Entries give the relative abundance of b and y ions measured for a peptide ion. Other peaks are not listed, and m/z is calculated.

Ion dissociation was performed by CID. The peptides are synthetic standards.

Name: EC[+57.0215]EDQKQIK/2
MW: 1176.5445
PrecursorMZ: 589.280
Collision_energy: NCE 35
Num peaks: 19
260.197 23 y2
290.081 16 b2
322.708 6 y5^2+
388.255 23 y3
395.655 5 b6^2+
419.123 10 b3
444.743 30 y7^2+
459.685 8 b7^2+
516.227 95 b8^2+
516.350 95 y4
524.758 92 y8^2+
534.150 21 b4
644.409 100 y5
662.209 20 b5
759.436 53 y6
790.304 12 b6
888.479 52 y7
918.362 16 b7
1031.446 42 b8

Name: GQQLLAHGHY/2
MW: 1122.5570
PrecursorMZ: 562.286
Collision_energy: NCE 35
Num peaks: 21
182.081 11 y1
186.087 8 b2
314.146 13 b3
319.140 6 y2
349.174 1 y6^2+
376.162 13 y3
403.219 2 b8^2+
427.230 11 b4
469.746 13 y8^2+
471.749 100 b9^2+
513.220 23 y4
533.775 3 y9^2+
540.314 14 b5
584.258 38 y5
611.351 6 b6
697.342 31 y6
748.410 12 b7
805.432 4 b8
810.426 24 y7
938.484 18 y8
942.490 17 b9

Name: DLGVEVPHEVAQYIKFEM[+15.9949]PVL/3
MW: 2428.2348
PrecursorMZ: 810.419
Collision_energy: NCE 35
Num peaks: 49
229.118 1 b2
231.170 1 y2
286.140 1 b3
328.223 6 y3
385.208 2 b4
424.219 1 b8^2+
440.236 1 y7^2+
475.258 2 y4
514.251 1 b5
538.275 1 b10^2+
573.793 1 b11^2+
578.310 1 y9^2+
604.301 1 y5
613.319 1 b6
637.822 2 b12^2+
642.339 1 y10^2+
677.857 1 y11^2+
710.372 1 b7
719.354 6 b13^2+
727.392 1 y12^2+
751.370 3 y6
775.896 6 b14^2+
791.913 1 y13^2+
839.944 1 b15^2+
847.431 1 b8
879.464 3 y7
908.969 1 y15^2+
913.478 2 b16^2+
958.503 2 y16^2+
976.473 1 b9
977.999 16 b17^2+
992.549 1 y8
1023.024 4 y17^2+
1051.517 100 b18^2+
1072.558 1 y18^2+
1075.542 1 b10
1100.043 1 b19^2+
1101.069 3 y19^2+
1146.579 1 b11
1149.577 4 b20^2+
1155.612 1 y9
1157.611 1 y20^2+
1274.638 1 b12
1283.670 1 y10
1354.708 1 y11
1437.701 1 b13
1550.785 1 b14
1582.819 1 y13
1719.877 1 y14

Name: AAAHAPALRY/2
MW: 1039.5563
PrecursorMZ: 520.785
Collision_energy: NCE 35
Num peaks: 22
182.081 1 y1
214.119 1 b3
260.137 1 b6^2+
310.182 1 y5^2+
338.182 3 y2
345.700 1 y6^2+
351.178 20 b4
352.198 3 b8^2+
414.230 47 y7^2+
422.215 48 b5
430.248 12 b9^2+
449.748 25 y8^2+
451.266 1 y3
485.267 7 y9^2+
590.305 1 b7
619.356 100 y5
690.393 52 y6
703.389 2 b8
827.452 6 y7
859.490 1 b9
898.489 2 y8
969.526 1 y9

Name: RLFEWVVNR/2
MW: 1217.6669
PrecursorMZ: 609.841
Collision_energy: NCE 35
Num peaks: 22
175.119 11 y1
244.153 1 y4^2+
270.192 4 b2
289.162 4 y2
337.193 2 y5^2+
366.695 2 b5^2+
388.230 12 y3
416.229 3 b6^2+
417.261 12 b3
465.763 1 b7^2+
475.248 1 y7^2+
487.299 12 y4
531.790 2 y8^2+
546.303 90 b4
673.378 100 y5
732.383 27 b5
802.421 16 y6
831.451 63 b6
930.520 48 b7
949.489 38 y7
1044.562 49 b8
1062.573 53 y8

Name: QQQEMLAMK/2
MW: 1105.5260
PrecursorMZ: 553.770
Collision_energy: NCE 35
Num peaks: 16
257.124 8 b2
278.153 30 y2
349.190 100 y3
385.183 1 b3
425.712 43 y7^2+
462.274 80 y4
489.741 4 y8^2+
514.226 5 b4
593.315 74 y5
645.266 2 b5
722.358 52 y6
758.350 3 b6
829.387 5 b7
850.416 38 y7
960.428 8 b8
978.475 2 y8